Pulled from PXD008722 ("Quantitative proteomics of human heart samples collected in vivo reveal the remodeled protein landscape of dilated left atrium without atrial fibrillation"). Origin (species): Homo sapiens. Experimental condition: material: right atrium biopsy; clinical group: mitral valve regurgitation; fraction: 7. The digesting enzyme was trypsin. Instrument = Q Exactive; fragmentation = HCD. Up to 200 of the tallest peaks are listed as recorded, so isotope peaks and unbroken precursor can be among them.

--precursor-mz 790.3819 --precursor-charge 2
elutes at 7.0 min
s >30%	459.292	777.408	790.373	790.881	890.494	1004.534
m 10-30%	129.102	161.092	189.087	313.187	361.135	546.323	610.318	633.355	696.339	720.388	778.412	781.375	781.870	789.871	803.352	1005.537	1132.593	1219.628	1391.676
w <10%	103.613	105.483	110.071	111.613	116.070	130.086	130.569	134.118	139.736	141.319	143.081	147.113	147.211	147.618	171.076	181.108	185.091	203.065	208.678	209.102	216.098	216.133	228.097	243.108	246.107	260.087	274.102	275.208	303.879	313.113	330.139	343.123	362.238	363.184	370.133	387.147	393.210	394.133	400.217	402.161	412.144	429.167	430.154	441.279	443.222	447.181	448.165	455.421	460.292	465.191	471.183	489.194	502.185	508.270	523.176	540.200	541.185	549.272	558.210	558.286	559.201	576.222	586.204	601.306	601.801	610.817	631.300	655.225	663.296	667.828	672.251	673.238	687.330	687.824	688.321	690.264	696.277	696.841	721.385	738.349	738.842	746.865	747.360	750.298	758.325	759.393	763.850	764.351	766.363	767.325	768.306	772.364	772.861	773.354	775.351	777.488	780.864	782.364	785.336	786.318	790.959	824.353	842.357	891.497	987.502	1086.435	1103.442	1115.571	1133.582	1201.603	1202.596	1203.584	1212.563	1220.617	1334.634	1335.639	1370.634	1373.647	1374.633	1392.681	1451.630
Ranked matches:
1. STGDSQNLGSSSPSKK 99%
Mods: none | Theoretical neutral mass: 1578.7485 Da | Precursor mass error: +0.4 ppm | Explained intensity: 66% | Backbone bonds with an ion: 15 of 15 | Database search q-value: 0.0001 | Source protein: Growth arrest-specific protein 7 (GAS7, O60861) | Precursor neutral mass: 1578.749 Da
Fragment annotation:
777.408,y8
1004.534,y10
459.292,y4
890.494,y9
781.870,prec-NH3^2
1219.628,y12
696.339,y14^2
778.412,y8 iso1
781.375,prec-H2O^2
610.318,y12^2
1005.537,y10 iso1
189.087,b2
720.388,y7
1391.676,y14
633.355,y6
546.323,y5
1132.593,y11
313.187,PSK internal
361.135,b4
129.102,y1-H2O
161.092,a2
803.352,b8
696.841,y14^2 iso1
1115.571,y11-NH3
610.817,y12^2 iso1
746.865,y15^2
147.113,y1
891.497,y9 iso1
216.098,SQ internal
1392.681,y14 iso1
275.208,y2
987.502,y10-NH3
228.097,b3-H2O
690.264,b7
747.360,y15^2 iso1
687.824,y14-NH3^2
687.330,y14-H2O^2
759.393,y8-H2O
430.154,b5-H2O
673.238,b7-NH3
343.123,b4-H2O
130.086,y1-NH3
601.801,y12-NH3^2
785.336,b8-H2O
672.251,b7-H2O
576.222,b6
558.286,y11-NH3^2
448.165,b5
274.102,TGD internal
558.210,b6-H2O
260.087,GDS internal
460.292,y4 iso1
1202.596,y12-NH3
786.318,b8-NH3
667.828,y13^2
362.238,y3
171.076,b2-H2O
738.349,y15-NH3^2
721.385,y7 iso1
688.321,y14-NH3^2 iso1
330.139,SQN internal
601.306,y12-H2O^2
443.222,SQNL internal
400.217,SPSK internal
441.279,y4-H2O
842.357,b9-H2O
216.133,SK internal
775.351,a8
559.201,b6-NH3
203.065,DS internal
243.108,QN internal
185.091,SP internal
246.107,b3